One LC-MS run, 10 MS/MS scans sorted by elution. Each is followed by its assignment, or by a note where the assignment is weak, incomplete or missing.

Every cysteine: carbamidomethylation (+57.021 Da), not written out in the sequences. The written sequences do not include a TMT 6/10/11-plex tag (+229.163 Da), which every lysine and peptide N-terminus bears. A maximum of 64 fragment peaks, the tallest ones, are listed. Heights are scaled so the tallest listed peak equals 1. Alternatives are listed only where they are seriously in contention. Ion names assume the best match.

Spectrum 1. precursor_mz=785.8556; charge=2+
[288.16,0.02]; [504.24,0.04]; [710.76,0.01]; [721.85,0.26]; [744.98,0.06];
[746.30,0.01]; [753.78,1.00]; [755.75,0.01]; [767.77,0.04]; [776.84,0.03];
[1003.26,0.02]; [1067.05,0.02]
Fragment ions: y2 (288.16), y4 (504.24), precursor-H2O^2 (776.84)
Matches:
  NEM[Oxidation]QGM[Oxidation]DSELR: tentative, 60%

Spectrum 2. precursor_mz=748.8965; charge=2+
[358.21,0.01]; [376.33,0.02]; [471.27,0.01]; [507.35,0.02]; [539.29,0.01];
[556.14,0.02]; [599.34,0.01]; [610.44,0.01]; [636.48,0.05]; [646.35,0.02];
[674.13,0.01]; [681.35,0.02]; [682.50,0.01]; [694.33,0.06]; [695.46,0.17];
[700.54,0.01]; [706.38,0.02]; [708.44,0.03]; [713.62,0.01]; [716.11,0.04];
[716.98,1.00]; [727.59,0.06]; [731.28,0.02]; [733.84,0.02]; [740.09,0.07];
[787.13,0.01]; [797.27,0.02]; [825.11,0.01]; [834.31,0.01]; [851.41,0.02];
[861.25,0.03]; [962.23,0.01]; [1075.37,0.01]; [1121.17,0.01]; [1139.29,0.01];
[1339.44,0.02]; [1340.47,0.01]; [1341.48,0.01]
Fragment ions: y1 (376.33), y3 (636.48), b5 (861.25), precursor-H2O^2 (740.09)
Matches:
  QLQM[Oxidation]DEMK: fairly confident, 90%
Mods: oxidation on M4
From protein: Optineurin (OPTN, Q96CV9)

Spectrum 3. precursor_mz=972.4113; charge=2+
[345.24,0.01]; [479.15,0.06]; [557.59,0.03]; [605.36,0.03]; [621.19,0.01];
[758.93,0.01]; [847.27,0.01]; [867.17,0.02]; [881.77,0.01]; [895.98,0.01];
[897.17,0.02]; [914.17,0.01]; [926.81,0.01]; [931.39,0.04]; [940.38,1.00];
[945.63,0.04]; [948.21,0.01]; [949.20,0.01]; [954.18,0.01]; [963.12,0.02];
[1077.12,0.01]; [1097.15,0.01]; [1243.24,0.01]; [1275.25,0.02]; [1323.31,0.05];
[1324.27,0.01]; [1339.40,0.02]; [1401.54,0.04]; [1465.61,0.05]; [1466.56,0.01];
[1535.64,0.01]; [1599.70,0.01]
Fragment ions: y4 (479.15), y11 (1323.31), b10 (1465.61), y11 iso1 (1324.27), b10 iso1 (1466.56)
Matches:
  DM[Oxidation]EPEMVCIDSCGR: fairly confident, 85%
Mods: oxidation on M2
From protein: Exosome complex component RRP40 (EXOSC3, Q9NQT5)

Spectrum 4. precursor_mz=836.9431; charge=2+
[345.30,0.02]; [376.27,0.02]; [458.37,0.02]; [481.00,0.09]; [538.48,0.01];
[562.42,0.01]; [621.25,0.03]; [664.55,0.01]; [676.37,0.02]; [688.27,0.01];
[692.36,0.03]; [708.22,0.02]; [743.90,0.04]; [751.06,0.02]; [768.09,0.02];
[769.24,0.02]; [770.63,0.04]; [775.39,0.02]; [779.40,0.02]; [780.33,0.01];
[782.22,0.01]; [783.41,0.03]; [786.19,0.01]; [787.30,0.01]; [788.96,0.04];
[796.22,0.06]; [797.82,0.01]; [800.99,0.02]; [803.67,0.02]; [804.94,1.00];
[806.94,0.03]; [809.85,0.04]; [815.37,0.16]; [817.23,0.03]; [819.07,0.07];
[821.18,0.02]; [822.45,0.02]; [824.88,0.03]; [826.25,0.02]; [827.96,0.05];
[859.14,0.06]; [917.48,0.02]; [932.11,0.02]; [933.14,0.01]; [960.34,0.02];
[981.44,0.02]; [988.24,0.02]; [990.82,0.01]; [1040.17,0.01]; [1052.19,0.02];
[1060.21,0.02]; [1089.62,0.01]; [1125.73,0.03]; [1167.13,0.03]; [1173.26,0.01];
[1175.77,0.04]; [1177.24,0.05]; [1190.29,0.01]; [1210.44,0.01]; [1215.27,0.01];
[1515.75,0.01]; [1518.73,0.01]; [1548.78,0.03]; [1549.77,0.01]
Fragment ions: b3 (621.25), b4 (692.36), precursor-H2O^2 (827.96)
Matches:
  DLYAM[Oxidation]SANWK: fairly confident, 90%
Mods: oxidation on M5
From protein: Beta-1,3-galactosyl-O-glycosyl-glycoprotein beta-1,6-N-acetylglucosaminyltransferase (GCNT1, Q02742)

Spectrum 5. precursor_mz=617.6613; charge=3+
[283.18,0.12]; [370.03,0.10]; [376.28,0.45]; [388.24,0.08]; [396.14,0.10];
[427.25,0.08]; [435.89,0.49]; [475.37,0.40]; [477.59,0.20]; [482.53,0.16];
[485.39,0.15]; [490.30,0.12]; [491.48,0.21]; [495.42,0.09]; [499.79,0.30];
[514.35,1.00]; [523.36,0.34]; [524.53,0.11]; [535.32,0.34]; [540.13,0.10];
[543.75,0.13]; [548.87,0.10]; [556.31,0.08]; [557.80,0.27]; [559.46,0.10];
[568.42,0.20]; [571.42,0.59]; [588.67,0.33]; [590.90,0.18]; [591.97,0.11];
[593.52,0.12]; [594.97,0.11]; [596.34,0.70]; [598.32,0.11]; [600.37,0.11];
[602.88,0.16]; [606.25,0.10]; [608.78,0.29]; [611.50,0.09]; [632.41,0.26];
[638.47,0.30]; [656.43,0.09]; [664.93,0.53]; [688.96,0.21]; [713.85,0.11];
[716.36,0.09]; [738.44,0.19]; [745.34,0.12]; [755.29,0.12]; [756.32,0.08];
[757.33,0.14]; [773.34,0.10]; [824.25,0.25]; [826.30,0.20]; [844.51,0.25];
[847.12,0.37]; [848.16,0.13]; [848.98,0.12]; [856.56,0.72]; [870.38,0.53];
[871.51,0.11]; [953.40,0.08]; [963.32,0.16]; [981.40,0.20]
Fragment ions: y1 (376.28), y2 (523.36), y3 (638.47), b6^2 (514.35), b7^2 (557.80), b9^2 (664.93), b10^2 (738.44), y2 iso1 (524.53)
Matches:
  RDFTYDSVDFK: confident, 98%
Mods: only the fixed ones
From protein: Maltase-glucoamylase (MGAM, O43451)

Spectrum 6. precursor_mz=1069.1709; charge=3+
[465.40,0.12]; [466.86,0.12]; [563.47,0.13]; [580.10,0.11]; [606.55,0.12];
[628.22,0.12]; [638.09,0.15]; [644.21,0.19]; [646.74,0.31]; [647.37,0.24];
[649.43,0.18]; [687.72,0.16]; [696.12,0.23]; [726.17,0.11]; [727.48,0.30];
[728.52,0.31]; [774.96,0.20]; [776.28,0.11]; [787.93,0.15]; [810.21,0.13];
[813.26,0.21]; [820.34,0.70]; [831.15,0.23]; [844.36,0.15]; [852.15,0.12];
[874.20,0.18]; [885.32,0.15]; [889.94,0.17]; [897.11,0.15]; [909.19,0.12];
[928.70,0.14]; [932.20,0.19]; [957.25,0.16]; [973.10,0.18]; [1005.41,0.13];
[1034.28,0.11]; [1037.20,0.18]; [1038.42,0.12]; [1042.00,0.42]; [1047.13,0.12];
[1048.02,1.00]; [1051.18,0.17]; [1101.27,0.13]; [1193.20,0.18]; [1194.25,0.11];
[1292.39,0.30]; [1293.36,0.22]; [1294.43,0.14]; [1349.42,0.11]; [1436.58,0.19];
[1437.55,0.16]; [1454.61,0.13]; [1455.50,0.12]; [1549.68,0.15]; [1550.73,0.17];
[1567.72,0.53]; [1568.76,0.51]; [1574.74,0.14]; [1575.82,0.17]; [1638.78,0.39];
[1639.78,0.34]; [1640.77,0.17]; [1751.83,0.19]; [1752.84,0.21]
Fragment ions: y5 (644.21), y7 (874.20), y9 (1101.27), y12 (1454.61), y14 (1638.78), y14^2 (820.34), y15^2 (885.32), y16^2 (928.70), y17^2 (957.25), b7 (831.15), b8 (932.20), b11^2 (646.74), b12 (1349.42), b14 (1567.72), b16 (1751.83), y6-NH3 (726.17), b7-H2O (813.26), b13 or y12-H2O (1436.58), y12 iso1 (1455.50), b14 iso1 (1568.76), y14 iso1 (1639.78), b16 iso1 (1752.84)
Matches:
  SGSSGPETFNVGSMPSPQQQVMVGQM[Oxidation]HR: tentative, 60%
  SGSSGPETFNVGSMPSPQQQVM[Oxidation]VGQMHR: doubtful, 30%
Same sequence; the site is what is uncertain.
From protein: Talin-2 (TLN2, Q9Y4G6)

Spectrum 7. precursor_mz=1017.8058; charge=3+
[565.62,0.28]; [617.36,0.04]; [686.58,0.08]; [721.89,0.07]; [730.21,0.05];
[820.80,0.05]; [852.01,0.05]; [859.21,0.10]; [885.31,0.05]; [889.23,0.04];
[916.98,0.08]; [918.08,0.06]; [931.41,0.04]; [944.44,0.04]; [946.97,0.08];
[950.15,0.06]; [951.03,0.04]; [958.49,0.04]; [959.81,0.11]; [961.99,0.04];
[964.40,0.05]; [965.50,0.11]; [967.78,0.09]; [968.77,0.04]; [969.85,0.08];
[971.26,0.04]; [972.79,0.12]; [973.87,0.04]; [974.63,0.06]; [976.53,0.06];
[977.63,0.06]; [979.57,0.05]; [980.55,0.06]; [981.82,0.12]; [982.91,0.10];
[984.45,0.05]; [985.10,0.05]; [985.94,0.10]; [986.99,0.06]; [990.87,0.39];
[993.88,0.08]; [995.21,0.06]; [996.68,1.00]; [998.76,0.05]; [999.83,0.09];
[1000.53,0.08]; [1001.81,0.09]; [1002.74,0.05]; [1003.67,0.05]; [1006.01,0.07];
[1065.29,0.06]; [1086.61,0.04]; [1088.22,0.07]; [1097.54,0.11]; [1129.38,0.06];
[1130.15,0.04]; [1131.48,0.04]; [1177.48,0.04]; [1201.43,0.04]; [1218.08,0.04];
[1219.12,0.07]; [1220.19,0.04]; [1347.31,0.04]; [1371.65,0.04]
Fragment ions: y6 (730.21), y7 (859.21), y19^2 (1097.54), b8 (1129.38), b8^2 (565.62), b10 (1371.65), b14^2 (916.98)
Matches:
  ELRETVGDLEAM[Oxidation]NEMNDELQENAR: fairly confident, 85%
Mods: oxidation on M12
From protein: Dynactin subunit 1 (DCTN1, Q14203)

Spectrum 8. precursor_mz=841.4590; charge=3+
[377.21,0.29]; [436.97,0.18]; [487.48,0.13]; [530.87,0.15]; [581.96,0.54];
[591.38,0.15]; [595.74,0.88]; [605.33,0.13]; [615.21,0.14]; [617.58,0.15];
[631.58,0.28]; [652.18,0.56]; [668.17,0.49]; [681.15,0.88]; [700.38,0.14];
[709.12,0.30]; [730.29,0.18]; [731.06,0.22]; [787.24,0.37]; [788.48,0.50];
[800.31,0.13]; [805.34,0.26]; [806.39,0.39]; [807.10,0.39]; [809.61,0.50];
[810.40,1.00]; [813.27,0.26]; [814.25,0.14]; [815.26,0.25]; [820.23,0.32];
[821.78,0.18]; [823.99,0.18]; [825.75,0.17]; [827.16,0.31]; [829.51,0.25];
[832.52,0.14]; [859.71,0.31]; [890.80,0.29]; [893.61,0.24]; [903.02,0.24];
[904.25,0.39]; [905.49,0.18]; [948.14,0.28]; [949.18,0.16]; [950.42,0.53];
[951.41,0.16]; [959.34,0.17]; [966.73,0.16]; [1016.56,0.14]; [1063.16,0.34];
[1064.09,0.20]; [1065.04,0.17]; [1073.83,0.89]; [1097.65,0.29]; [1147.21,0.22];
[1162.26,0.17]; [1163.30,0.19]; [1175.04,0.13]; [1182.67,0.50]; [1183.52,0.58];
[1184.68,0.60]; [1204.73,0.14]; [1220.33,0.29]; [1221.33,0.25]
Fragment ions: y3 (377.21), y5 (605.33), y7 (805.34), y8 (904.25), y11 (1163.30), y11^2 (581.96), y12 (1220.33), y16^2 (825.75), y19^2 (1097.65), b6^2 (530.87), b10^2 (709.12), b12^2 (810.40), b13^2 (859.71), b14^2 (903.02), b15^2 (959.34), b17^2 (1073.83), y12 iso1 (1221.33)
Matches:
  VGKETSELGGSDVSILDTTR: confident, 99%
Mods: only the fixed ones
From protein: E3 ubiquitin-protein ligase RNF213 (RNF213, Q63HN8)

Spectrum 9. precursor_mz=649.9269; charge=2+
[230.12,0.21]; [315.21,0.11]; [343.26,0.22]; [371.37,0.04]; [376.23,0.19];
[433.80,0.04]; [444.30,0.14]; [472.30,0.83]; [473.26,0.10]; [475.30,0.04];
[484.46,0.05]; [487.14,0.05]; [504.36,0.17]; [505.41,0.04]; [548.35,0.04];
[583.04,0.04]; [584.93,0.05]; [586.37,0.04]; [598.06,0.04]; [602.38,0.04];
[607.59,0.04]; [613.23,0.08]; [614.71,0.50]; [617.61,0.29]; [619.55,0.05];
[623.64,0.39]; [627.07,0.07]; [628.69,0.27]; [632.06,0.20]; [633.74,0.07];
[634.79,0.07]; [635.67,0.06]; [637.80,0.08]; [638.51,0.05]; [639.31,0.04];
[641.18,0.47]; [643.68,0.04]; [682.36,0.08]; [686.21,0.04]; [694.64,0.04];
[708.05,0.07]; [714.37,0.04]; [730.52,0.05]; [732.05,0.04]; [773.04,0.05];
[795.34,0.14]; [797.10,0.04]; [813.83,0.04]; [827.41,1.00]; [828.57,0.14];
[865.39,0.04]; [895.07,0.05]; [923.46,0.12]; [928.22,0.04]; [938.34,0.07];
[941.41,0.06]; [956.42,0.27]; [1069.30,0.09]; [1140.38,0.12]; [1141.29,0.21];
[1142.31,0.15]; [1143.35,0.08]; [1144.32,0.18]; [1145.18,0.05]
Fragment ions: y1 (376.23), y2 (504.36), y3 (617.61), y4 (730.52), y5 (827.41), y6 (956.42), b1 (343.26), b2 (472.30), b4 (682.36), b5 (795.34), b6 (923.46), a1 (315.21), a2 (444.30), precursor-H2O^2 (641.18), b2 iso1 (473.26), y2 iso1 (505.41), y5 iso1 (828.57)
Matches:
  LEPLLQK: confident, 99%
Mods: only the fixed ones

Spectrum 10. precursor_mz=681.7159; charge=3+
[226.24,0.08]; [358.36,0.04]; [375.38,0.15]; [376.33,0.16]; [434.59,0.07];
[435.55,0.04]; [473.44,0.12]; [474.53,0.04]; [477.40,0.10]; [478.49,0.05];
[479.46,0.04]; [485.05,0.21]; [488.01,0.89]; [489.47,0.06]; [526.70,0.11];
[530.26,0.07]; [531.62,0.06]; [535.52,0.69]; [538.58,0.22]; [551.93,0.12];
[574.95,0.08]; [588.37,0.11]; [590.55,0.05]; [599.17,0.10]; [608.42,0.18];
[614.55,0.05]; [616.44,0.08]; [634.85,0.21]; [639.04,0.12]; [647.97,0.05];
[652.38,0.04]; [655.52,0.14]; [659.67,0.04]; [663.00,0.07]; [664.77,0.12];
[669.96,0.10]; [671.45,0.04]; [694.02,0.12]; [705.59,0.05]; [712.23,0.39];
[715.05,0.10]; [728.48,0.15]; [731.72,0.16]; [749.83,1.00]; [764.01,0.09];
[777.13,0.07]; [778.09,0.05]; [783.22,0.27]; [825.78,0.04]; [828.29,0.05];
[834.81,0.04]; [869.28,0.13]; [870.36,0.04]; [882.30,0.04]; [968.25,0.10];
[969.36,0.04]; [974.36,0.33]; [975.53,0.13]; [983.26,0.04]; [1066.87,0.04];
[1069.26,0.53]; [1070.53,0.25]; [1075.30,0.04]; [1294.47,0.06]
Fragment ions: y1 (376.33), y3 (652.38), y4^2 (375.38), y6 (974.36), y6^2 (488.01), y7^2 (538.58), b6 (869.28), b7 (968.25), b7^2 (485.05), b8 (1069.26), b8^2 (535.52), b10 (1294.47), b10^2 (647.97), b9-H2O^2 (574.95), b6 iso1 (870.36), b7 iso1 (969.36), y6 iso1 (975.53)
Matches:
  YAFGSNVTPQPYLK: confident, 99%
Mods: only the fixed ones
From protein: Transcriptional adapter 1 (TADA1, Q96BN2)

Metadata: The sample material stems from Homo sapiens. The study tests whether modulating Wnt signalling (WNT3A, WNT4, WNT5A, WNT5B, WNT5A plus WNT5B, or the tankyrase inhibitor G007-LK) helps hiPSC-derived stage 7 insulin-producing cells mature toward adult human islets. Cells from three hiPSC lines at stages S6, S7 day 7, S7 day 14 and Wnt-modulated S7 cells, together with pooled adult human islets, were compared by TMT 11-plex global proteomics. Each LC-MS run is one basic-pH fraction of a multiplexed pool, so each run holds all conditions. Experimental condition: run type: fraction series; material: hiPSC-derived pancreatic endocrine cells and adult pancreatic islets (mixed in TMT pool); extract: basic pH reversed-phase peptide fraction. Enzymatic digestion was performed using trypsin. Fragmentation was carried out by CID, with Orbitrap Fusion as the instrument. Expect fragment mass errors of up to 0.5 m/z.